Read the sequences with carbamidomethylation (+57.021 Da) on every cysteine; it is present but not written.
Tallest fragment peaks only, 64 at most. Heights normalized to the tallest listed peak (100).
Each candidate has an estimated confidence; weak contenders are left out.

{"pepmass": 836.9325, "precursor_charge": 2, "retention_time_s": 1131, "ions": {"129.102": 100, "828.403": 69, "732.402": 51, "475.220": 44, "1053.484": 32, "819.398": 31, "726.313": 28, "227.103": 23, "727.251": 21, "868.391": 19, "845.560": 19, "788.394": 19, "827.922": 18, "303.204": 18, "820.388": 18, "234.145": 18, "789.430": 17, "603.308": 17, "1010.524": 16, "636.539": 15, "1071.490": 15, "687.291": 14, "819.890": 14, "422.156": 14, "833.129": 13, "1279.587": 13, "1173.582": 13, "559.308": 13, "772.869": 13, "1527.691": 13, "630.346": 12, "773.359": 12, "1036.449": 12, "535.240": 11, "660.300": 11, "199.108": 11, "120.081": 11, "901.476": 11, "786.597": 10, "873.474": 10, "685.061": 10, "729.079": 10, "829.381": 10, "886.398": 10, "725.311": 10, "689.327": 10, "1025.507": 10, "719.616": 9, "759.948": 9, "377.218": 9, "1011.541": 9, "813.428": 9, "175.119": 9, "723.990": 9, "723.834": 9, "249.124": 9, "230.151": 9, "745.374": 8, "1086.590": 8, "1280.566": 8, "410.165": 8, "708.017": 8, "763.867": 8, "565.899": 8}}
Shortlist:
#1 VTADLYHKDAPEVSK: 0.99
Modifications: none; Elemental formula: C74H117N19O25; Monoisotopic mass: 1671.8468 Da; Error: +2.2 ppm; Matched intensity: 21%; Bond coverage: 8 of 14; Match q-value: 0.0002; Neutral mass: 1671.850 Da
Labelled peaks: {"234.145": "y2 +SK", "559.308": "y5 +PEV", "630.346": "y6 +A", "745.374": "y7 +D", "873.474": "y8 +K", "1010.524": "y9 +H", "1173.582": "y10 +Y", "763.867": "b14(2+)", "129.102": "y1-H2O", "1025.507": "b9-H2O", "827.922": "prec-H2O(2+)"}

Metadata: The enzyme used for digestion was trypsin. Run on LTQ Orbitrap Elite, fragmented with HCD.